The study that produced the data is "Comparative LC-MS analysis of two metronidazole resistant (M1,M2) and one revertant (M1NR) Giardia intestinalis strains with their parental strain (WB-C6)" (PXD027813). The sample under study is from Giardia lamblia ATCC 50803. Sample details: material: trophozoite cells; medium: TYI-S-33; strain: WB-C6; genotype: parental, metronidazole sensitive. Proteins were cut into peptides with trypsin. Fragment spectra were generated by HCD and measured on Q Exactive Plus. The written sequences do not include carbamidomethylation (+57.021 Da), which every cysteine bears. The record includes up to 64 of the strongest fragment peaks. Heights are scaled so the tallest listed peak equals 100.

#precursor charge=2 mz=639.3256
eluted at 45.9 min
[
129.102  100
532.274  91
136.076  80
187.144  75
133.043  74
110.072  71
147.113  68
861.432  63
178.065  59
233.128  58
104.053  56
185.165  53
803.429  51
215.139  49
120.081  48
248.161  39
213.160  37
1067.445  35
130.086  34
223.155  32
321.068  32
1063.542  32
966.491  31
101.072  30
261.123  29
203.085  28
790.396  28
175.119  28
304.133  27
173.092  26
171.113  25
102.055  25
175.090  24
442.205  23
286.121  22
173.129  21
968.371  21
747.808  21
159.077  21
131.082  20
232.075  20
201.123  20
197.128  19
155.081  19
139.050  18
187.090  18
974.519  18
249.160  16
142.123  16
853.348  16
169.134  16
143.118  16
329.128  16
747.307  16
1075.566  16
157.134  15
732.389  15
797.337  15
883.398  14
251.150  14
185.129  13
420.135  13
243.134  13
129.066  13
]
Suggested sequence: MATLAEENSALK
Posterior probability: 90%
Elemental formula: C53H92N14O20S | Mass error: +2.6 ppm | Matched intensity: 24% | Bonds covered: 5 of 11 | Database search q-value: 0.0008 | Organism: Giardia intestinalis | Observed mass: 1276.637 Da
Explained peaks: 102.055: imm. E; 104.053: imm. M; 129.102: y1-H2O; 130.086: y1-NH3; 147.113: y1; 175.090: a2; 203.085: b2; 286.121: b3-H2O; 304.133: b3; 790.396: y7; 861.432: y8; 974.519: y9; 1075.566: y10